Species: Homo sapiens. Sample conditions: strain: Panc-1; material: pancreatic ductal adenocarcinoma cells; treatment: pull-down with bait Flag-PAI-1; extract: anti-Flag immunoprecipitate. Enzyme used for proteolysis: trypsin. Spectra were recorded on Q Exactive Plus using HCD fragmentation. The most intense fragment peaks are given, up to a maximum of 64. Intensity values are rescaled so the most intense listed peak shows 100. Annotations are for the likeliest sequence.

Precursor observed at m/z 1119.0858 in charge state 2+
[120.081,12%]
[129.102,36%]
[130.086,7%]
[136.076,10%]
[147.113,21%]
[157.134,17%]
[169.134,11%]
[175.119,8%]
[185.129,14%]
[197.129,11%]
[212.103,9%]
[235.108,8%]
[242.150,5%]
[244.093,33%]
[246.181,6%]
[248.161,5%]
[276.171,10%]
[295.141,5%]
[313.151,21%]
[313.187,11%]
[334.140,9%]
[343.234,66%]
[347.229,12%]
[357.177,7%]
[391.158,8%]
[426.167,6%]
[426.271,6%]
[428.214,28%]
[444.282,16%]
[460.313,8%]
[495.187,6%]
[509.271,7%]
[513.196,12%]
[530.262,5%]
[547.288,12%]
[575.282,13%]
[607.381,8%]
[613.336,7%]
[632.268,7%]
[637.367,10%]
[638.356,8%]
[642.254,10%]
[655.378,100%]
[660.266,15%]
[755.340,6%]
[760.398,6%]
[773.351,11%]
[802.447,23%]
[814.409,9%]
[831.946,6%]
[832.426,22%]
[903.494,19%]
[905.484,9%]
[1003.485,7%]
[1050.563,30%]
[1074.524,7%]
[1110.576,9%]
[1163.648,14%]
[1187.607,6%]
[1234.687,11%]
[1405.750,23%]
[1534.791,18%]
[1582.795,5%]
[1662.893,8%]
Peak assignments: y1 +K (147.113), y2 +V (246.181), y3 +P (343.234), y4 +T (444.282), y6 +PN (655.378), y7 +F (802.447), y8 +T (903.494), y9 +F (1050.563), y10 +I (1163.648), y11 +A (1234.687), y13 +GN (1405.750), y14 +E (1534.791), y15 +K (1662.893), y15^2+ (831.946), y16^2+ +F (905.484), b2 +AL (185.129), b3 +Q (313.187), b4 +D (428.214), b5 +F (575.282), b7 +KE (832.426), b9 +GN (1003.485), b10 +A (1074.524), b11 +I (1187.607), b14 +FTF (1582.795), y1-H2O (129.102), y1-NH3 (130.086), y4-H2O (426.271), y6-H2O (637.367), y6-NH3 (638.356), b7-H2O (814.409), a2 (157.134), a5 (547.288), parent-NH3^2+ (1110.576), PV-CO internal (169.134), PV internal (197.129), PN internal (212.103), LQ internal (242.150), QD internal (244.093), FK internal (276.171), PNT-H2O internal (295.141), PNT internal (313.151), LQD internal (357.177), PNTPV internal (509.271), F immonium (120.081)
Best hit: ALQDFKEGNAIFTFPNTPVK
Estimated probability: 99%
Formula: C104H157N25O30 | Monoisotopic mass: 2236.1528 Da | Intensity explained: 81% | Cleavages seen: 16 of 19 | Organism: Homo sapiens | Measured neutral mass: 2236.157 Da | Order not fixed by the main ion series: A1-L2, G8-N9, P15-N16